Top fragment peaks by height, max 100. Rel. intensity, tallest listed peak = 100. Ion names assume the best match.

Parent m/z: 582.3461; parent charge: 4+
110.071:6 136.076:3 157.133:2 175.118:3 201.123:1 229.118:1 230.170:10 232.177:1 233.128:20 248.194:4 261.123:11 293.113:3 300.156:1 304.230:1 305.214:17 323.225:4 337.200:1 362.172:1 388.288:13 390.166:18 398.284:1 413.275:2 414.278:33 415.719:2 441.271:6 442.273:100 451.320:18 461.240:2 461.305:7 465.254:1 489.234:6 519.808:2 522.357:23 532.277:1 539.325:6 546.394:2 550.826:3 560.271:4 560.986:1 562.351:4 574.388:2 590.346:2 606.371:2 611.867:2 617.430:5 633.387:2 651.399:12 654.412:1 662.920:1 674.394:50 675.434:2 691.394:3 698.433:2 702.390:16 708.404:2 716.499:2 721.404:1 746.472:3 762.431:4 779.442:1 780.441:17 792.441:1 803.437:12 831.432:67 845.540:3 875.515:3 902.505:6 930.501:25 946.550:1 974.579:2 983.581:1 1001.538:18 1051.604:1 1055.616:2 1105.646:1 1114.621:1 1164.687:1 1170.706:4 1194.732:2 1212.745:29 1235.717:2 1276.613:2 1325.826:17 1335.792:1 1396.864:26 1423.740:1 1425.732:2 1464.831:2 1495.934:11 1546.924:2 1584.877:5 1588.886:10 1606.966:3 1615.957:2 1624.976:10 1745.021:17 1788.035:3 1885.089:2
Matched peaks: 451.320 y1, 522.357 y2, 651.399 y3, 780.441 y4, 1212.745 y5, 1325.826 y6, 1396.864 y7, 1495.934 y8, 1624.976 y9, 1788.035 y10, 1885.089 y11, 442.273 b1, 539.325 b2, 702.390 b3, 831.432 b4, 930.501 b5, 1001.538 b6, 1114.621 b7, 1546.924 b8, 633.387 y3-H2O, 762.431 y4-H2O, 1194.732 y5-H2O, 654.412 y6-H2O++, 1606.966 y9-H2O, 414.278 a1, 674.394 a3, 803.437 a4, 902.505 a5, 201.123 internal-EV-CO, 229.118 internal-EV, 233.128 internal-PY-CO, 261.123 internal-PY, 293.113 internal-YE, 300.156 internal-EVA, 390.166 internal-PYE, 489.234 internal-PYEV, 546.394 internal-IK[TMTpro], 560.271 internal-PYEVA, 562.351 internal-K[TMTpro]E, 617.430 internal-AIK[TMTpro], 675.434 internal-IK[TMTpro]E, 691.394 internal-K[TMTpro]EE, 716.499 internal-VAIK[TMTpro], 746.472 internal-AIK[TMTpro]E, 110.071 imm H, 136.076 imm Y, 305.214 tag ion
Potential peptides:
#1 [TMTpro]-HPYEVAIK[TMTpro]EEAK[TMTpro] - 99%
Chemical formula: C88[13C]21H175N19[15N]6O29
Share of listed intensity explained: 81%
Cleavages seen: 11 of 11
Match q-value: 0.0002
Organism: Mus musculus
Order not fixed by the main ion series: none

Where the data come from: The sample analysed here came from Mus musculus. Sample conditions: strain: C57BL/6J; genotype: wild type; mixed in run: ages 6, 15, 24 and 30 months. enzyme=trypsin. Spectra were acquired on Orbitrap Fusion Lumos.